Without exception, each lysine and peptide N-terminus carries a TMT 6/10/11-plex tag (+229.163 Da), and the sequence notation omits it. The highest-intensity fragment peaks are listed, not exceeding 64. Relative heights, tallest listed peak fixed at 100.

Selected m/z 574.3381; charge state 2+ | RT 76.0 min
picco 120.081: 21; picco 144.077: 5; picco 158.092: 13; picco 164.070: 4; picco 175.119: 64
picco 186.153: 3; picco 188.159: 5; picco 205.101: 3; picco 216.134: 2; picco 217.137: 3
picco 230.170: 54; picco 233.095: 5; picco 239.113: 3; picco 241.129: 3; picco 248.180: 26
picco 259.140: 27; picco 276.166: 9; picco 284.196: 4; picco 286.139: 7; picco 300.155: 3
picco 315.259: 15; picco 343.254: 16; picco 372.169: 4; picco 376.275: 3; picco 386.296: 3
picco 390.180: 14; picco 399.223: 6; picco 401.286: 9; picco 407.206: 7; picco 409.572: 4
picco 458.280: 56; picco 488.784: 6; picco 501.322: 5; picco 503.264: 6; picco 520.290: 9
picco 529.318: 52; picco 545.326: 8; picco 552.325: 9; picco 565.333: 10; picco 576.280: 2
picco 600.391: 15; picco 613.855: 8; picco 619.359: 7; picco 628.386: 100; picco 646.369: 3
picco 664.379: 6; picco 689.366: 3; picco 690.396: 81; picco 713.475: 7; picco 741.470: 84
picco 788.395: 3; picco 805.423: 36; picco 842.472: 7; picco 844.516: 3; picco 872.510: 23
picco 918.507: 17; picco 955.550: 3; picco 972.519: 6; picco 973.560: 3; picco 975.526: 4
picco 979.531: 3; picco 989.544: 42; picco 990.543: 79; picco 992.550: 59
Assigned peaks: b(4) (628.386); b(5) (741.470); y(6) (690.396); y(1) (175.119); b(2) (458.280); cleaved tag (230.170); b(3) (529.318); y(7) (805.423); y(2)-NH3 (259.140); b(6) (872.510); b(1) (343.254); a(1) (315.259); a(4) (600.391); y(3)-NH3 (390.180); y(1)-NH3 (158.092); parent-H2O++ (565.333); y(4) (520.290); y(2) (276.166); internal-DAV (286.139); a(5) (713.475); y(3) (407.206); y(5) (619.359); y(4)-NH3 (503.264); internal-DAVL (399.223); internal-MT (233.095); a(3) (501.322); internal-AVL (284.196); y(7)-NH3 (788.395); b(7) (973.560); b(7)-H2O (955.550); internal-MT-CO (205.101); a(6) (844.516)
Top candidate: LDAVLMTR
Certainty: very high, 99%
Mods: only the fixed ones
Formula: C47[13C]4H91N12[15N]O14S
Intensity explained: 67%
Organism: Drosophila melanogaster
Order not shown by the fragments: none

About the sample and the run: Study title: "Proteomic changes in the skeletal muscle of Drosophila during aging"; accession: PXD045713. The sample originates from Drosophila melanogaster. Digestion: trypsin. Spectra were acquired by HCD fragmentation; the instrument was Orbitrap Fusion.